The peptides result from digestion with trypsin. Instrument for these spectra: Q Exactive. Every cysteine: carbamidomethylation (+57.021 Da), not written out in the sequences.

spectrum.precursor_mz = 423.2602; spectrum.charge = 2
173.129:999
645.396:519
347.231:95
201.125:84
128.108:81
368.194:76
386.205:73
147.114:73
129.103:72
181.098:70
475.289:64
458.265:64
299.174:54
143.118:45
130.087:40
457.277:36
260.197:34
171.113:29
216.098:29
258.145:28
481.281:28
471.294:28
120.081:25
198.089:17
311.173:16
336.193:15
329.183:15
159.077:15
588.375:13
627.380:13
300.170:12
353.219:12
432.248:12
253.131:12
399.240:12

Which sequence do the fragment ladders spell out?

Precursor m/z 423.2602 at 2+ works out to 844.506 Da neutral mass.

Here is the y series, read from the C-terminus and starting from water plus a proton (19.018):
y1 147.114: +128.096 = K
y2 260.197: +113.083 = L/I
y3 347.231: +87.034 = S
y4 475.289: +128.058 = Q
y5 588.375: +113.086 = L/I
y6 645.396: +57.021 = G
Gap from the last y ion to MH+: 200.12 = tentatively L/I + S, or T + V, order unknown

b ions read from the N-terminal end; the starting point is a proton (1.007):
b2 201.125: +200.118 = tentatively L/I + S, or T + V, order unknown
b3 258.145: +57.020 = G

From these steps alone: [gap 200.118]GLQSLK. L stands for leucine or isoleucine, which have the same mass.

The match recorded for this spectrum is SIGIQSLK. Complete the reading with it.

SI weighs 200.116, for the gap of 200.118.
The peptide's calculated mass is 844.502 Da.

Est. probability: 0.99
Fragment ions: y1-H2O at 129.103; y1-NH3 at 130.087; IG-CO internal at 143.118; y1 at 147.114; IG internal at 171.113; a2 at 173.129; QS-H2O internal at 198.089; b2 at 201.125; QS internal at 216.098; b3 at 258.145; y2 at 260.197; GIQ internal at 299.174; IQS-H2O internal at 311.173; IQS internal at 329.183; y3 at 347.231; b4-H2O at 353.219; GIQS internal at 386.205; y4-H2O at 457.277; y4-NH3 at 458.265; y4 at 475.289; b5-H2O at 481.281; y5 at 588.375; y6-H2O at 627.380; y6 at 645.396